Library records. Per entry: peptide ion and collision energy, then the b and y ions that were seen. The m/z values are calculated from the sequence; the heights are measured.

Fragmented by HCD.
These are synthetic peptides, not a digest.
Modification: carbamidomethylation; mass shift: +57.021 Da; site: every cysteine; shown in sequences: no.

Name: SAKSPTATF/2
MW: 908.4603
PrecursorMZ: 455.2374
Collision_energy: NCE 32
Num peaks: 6
166.086 999 y1
267.134 440 y2
287.171 111 b3
374.203 219 b4
572.304 219 b6
643.341 322 b7

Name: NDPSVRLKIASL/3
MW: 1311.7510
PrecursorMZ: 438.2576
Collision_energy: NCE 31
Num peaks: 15
132.102 193 y1
219.134 264 y2
230.077 160 b2
290.171 43 y3
327.130 8 b3
400.771 17 y7 2+
403.255 16 y4
450.305 58 y8 2+
493.821 472 y9 2+
531.350 12 y5
542.348 999 y10 2+
599.861 40 y11 2+
644.434 16 y6
899.604 14 y8
986.636 50 y9

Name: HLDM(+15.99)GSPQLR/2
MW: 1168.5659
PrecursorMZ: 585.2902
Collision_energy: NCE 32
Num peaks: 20
175.119 166 y1
251.150 999 b2
288.203 35 y2
366.177 166 b3
377.663 7 b7 2+
402.705 11 y7 2+
416.262 11 y3
460.219 9 y8 2+
513.213 33 b4
513.314 160 y4
516.761 13 y9 2+
570.234 15 b5
600.346 66 y5
657.266 56 b6
657.368 226 y6
804.403 181 y7
882.377 27 b8
919.430 640 y8
995.461 29 b9
1032.514 226 y9

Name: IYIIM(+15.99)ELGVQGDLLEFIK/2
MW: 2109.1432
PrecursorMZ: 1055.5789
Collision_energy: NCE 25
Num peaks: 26
147.113 101 y1
260.197 43 y2
277.155 499 b2
390.239 405 b3
407.265 171 y3
503.323 37 b4
536.308 146 y4
649.392 94 y5
650.358 104 b5
762.476 97 y6
779.401 365 b6
877.503 43 y7
892.485 159 b7
934.524 389 y8
949.506 118 b8
1048.575 145 b9
1062.583 507 y9
1161.651 190 y10
1218.673 999 y11
1331.757 330 y12
1348.682 42 b12
1460.800 293 y13
1461.766 113 b13
1607.835 279 y14
1720.919 149 y15
1834.003 41 y16